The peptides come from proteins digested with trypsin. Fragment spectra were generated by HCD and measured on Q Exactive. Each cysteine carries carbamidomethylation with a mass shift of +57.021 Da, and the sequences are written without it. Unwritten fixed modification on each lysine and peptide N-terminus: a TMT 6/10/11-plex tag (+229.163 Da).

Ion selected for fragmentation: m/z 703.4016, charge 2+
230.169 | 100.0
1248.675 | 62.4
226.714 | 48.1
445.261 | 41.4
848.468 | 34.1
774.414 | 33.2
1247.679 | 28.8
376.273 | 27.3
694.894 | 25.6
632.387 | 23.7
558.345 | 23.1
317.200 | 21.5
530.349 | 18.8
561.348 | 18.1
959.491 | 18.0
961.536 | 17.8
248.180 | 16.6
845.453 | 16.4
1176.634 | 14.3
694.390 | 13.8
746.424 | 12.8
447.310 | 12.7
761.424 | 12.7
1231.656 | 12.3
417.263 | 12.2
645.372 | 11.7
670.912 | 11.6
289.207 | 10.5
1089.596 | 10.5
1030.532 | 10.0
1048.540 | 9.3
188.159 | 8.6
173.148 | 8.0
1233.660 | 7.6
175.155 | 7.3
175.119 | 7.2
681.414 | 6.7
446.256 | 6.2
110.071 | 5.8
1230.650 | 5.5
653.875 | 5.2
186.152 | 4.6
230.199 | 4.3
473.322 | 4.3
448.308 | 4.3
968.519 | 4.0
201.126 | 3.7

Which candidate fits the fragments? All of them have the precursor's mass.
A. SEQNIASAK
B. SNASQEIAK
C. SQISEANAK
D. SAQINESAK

C, peptide SQISEANAK. Match counts for b and y ions: 7 for A, 6 for B, 16 for C and 6 for D.

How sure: secure, 99%
Fragment annotation: 376.273 [y(1) +K] | 447.310 [y(2) +A] | 561.348 [y(3) +N] | 632.387 [y(4) +A] | 761.424 [y(5) +E] | 848.468 [y(6) +S] | 961.536 [y(7) +I] | 1089.596 [y(8) +Q] | 317.200 [b(1) +S] | 445.261 [b(2) +Q] | 558.345 [b(3) +I] | 645.372 [b(4) +S] | 774.414 [b(5) +E] | 845.453 [b(6) +A] | 959.491 [b(7) +N] | 1030.532 [b(8) +A] | 289.207 [a(1)] | 417.263 [a(2)] | 530.349 [a(3)] | 746.424 [a(5)] | 694.390 [precursor-H2O^2+] | 694.894 [precursor-NH3^2+] | 201.126 [internal-IS] | 230.169 [whole tag] | 446.256 [b(2) isotope] | 448.308 [y(2) isotope]